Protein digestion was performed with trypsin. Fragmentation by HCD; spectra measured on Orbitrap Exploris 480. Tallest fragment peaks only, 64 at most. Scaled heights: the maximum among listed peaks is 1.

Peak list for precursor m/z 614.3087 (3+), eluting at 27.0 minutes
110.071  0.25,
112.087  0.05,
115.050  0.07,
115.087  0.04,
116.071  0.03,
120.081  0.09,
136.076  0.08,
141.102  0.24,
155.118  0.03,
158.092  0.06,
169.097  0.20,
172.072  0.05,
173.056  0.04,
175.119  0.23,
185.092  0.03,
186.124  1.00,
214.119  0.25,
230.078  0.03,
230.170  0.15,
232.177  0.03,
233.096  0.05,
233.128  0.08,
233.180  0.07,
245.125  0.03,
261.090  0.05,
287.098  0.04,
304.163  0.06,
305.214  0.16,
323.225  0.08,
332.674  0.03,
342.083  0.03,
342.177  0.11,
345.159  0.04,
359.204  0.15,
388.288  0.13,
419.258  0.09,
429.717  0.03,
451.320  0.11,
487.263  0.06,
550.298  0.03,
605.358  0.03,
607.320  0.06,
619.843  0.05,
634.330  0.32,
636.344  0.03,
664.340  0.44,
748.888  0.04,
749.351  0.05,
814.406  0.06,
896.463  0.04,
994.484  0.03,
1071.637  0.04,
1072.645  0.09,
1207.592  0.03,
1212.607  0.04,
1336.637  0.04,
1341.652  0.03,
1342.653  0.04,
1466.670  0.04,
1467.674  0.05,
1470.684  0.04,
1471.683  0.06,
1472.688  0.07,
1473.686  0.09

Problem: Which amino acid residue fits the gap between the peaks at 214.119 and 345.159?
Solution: Gap 131.040: methionine (M), residue mass 131.040.

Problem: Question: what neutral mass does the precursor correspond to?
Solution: 1839.904 Da, the result of (m/z minus 1.00728) times 3.

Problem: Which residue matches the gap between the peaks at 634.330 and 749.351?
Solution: The spacing of 115.021 matches aspartate (D), whose residue mass is 115.027.

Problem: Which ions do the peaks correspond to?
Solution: [(175.119, "y1"), (359.204, "y3"), (487.263, "y4"), (634.330, "y5"), (749.351, "y6"), (619.843, "y8²⁺"), (748.888, "y10²⁺"), (814.406, "y11²⁺"), (214.119, "b2"), (345.159, "b3"), (1207.592, "b8"), (158.092, "y1-NH3"), (245.125, "y2-NH3"), (342.177, "y3-NH3"), (186.124, "a2"), (185.092, "internal PS"), (233.096, "internal ME-CO"), (261.090, "internal ME"), (605.358, "internal GK[TMTpro]D"), (112.087, "immonium R-NH3"), (120.081, "immonium F"), (305.214, "tag ion")]

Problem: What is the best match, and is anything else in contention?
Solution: NVMEEGK[TMTpro]DFQPSR (confident)